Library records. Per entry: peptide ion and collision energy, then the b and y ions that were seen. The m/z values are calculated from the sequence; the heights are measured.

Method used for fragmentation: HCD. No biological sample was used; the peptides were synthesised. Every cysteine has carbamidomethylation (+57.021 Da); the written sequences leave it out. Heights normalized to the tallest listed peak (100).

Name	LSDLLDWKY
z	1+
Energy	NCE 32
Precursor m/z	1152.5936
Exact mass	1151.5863
m/e  intensity  annotation
201.123  14  b2
310.176  37  y2
316.150  100  b3
429.234  50  b4
496.255  24  y3
542.318  13  b5
611.282  15  y4
657.345  26  b6
724.366  7  y5
837.451  6  y6
843.425  8  b7
952.477  3  y7
971.520  1  b8

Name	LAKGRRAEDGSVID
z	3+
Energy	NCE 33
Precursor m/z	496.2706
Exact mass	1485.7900
m/e  intensity  annotation
134.045  20  y1
247.129  8  y2
441.767  1  b8++
499.281  17  b9++
527.791  1  b10++
571.307  36  b11++
620.841  100  b12++
677.383  20  b13++

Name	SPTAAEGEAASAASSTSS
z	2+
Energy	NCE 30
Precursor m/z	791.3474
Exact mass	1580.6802
m/e  intensity  annotation
185.092  21  b2
193.082  100  y2
286.140  21  b3
294.130  54  y3
357.177  50  b4
381.162  21  y4
428.214  71  b5
468.194  29  y5
539.231  54  y6
557.257  83  b6
610.268  12  y7
614.278  12  b7
697.300  17  y8
743.321  63  b8
814.358  83  b9
885.395  96  b10
972.427  50  b11
1025.438  67  y12
1043.464  58  b12
1114.501  54  b13
1201.533  21  b14

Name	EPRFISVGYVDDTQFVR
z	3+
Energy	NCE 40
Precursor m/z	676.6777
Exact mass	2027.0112
m/e  intensity  annotation
175.119  72  y1
227.103  1  b2
274.187  13  y2
383.204  8  b3
421.256  24  y3
530.272  6  b4
549.314  20  y4
643.356  6  b5
650.362  81  y5
730.388  22  b6
765.389  52  y6
829.457  8  b7
880.416  100  y7
886.478  57  b8
979.484  32  y8
1049.542  18  b9
1142.548  5  y9
1199.569  10  y10

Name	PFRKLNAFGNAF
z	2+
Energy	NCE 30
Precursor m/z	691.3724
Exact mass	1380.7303
m/e  intensity  annotation
166.086  32  y1
237.123  29  y2
245.128  6  b2
351.166  5  y3
378.729  2  b6++
401.230  11  b3
408.188  4  y4
414.248  11  b7++
487.782  26  b8++
491.261  8  y9++
516.293  31  b9++
529.325  10  b4
555.256  6  y5
569.312  4  y10++
573.314  81  b10++
608.833  100  b11++
626.293  3  y6
642.409  17  b5
642.846  3  y11++
756.452  23  b6
827.489  26  b7
974.557  29  b8
981.515  5  y9
1031.578  22  b9
1137.616  5  y10
1145.621  13  b10
1216.659  4  b11

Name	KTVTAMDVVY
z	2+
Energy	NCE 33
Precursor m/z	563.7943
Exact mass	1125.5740
m/e  intensity  annotation
182.081  92  y1
230.150  1  b2
281.150  23  y2
329.218  6  b3
374.189  6  b7++
430.266  5  b4
501.303  13  b5
632.344  14  b6
747.371  96  b7
846.439  100  b8
945.507  25  b9

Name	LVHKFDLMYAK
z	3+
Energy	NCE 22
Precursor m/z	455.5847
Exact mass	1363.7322
m/e  intensity  annotation
147.113  5  y1
213.160  13  b2
218.150  2  y2
350.219  1  b3
370.708  7  b6++
381.213  5  y3
427.250  4  b7++
492.770  3  b8++
508.268  3  y8++
512.254  6  y4
574.302  2  b9++
576.797  100  y9++
609.821  4  b10++
625.338  5  y5
626.331  21  y10++
740.365  3  y6
887.433  4  y7
1015.528  3  y8

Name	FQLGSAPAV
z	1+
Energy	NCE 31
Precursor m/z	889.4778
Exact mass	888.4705
m/e  intensity  annotation
189.123  4  y2
276.134  60  b2
286.176  100  y3
357.213  22  y4
389.218  9  b3
446.240  5  b4
533.272  5  b5
604.309  10  b6
614.351  7  y7
701.362  2  b7
772.399  2  b8

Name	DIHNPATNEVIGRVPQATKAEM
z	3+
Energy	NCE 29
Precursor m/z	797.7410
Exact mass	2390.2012
m/e  intensity  annotation
150.058  4  y1
229.118  1  b2
279.101  3  y2
350.138  3  y3
366.177  70  b3
375.182  1  b7++
478.233  10  y4
480.220  63  b4
496.725  4  b9++
546.259  1  b10++
579.281  7  y5
594.314  4  y11++
648.310  4  b6
650.318  4  y6
650.856  3  y12++
700.390  4  y13++
709.363  7  b13++
749.358  3  b7
758.897  13  b14++
807.423  3  b15++
821.933  4  y15++
871.453  4  b16++
872.457  8  y16++
875.429  11  y8
906.971  8  b17++
907.975  7  y17++
956.501  100  y18++
957.495  37  b18++
974.498  1  y9
992.443  6  b9
1013.523  38  y19++
1021.543  6  b19++
1057.061  1  b20++
1082.052  6  y20++
1091.512  3  b10
1187.620  6  y11
1300.704  3  y12

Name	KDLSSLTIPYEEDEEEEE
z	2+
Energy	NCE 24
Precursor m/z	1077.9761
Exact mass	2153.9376
m/e  intensity  annotation
148.060  2  y1
277.103  2  y2
357.213  2  b3
406.146  2  y3
444.245  2  b4
531.277  2  b5
535.188  2  y4
644.361  6  b6
745.409  10  b7
858.493  100  b8
1004.449  4  b17++
1118.609  3  b10
1297.459  46  y10

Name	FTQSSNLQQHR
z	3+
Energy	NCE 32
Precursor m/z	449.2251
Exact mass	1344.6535
m/e  intensity  annotation
156.593  2  y2++
175.119  58  y1
249.123  26  b2
284.651  3  y4++
312.178  56  y2
341.193  13  y5++
377.182  2  b3
398.215  16  y6++
440.236  89  y3
441.731  21  y7++
464.214  3  b4
485.247  50  y8++
549.276  12  y9++
568.295  100  y4
599.800  15  y10++
665.289  1  b6
681.379  37  y5
795.422  22  y6
882.454  32  y7
969.486  50  y8

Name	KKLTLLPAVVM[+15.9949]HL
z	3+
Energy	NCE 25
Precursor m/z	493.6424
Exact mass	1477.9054
m/e  intensity  annotation
129.102  1  b2++
132.102  2  y1
269.161  2  y2
292.710  1  b5++
307.670  2  y5++
349.252  20  b6++
370.281  1  b3
391.715  100  y7++
397.779  6  b7++
416.196  3  y3
433.297  8  b8++
448.257  3  y8++
471.329  1  b4
482.831  5  b9++
515.265  9  y4
584.413  10  b5
614.333  10  y5
685.370  8  y6
697.497  36  b6
782.423  29  y7
865.587  2  b8

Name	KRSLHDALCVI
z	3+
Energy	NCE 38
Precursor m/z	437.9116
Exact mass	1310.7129
m/e  intensity  annotation
132.102  29  y1
231.170  3  y2
311.693  10  b5++
369.206  46  b6++
404.725  100  b7++
461.267  29  b8++
485.319  3  b4
541.282  4  b9++
622.378  7  b5
737.405  15  b6
808.442  10  b7
921.526  7  b8

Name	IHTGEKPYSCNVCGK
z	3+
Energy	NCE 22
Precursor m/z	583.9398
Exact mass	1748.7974
m/e  intensity  annotation
251.150  30  b2
352.198  3  b3
542.731  3  y9++
699.811  13  y12++
750.334  100  y13++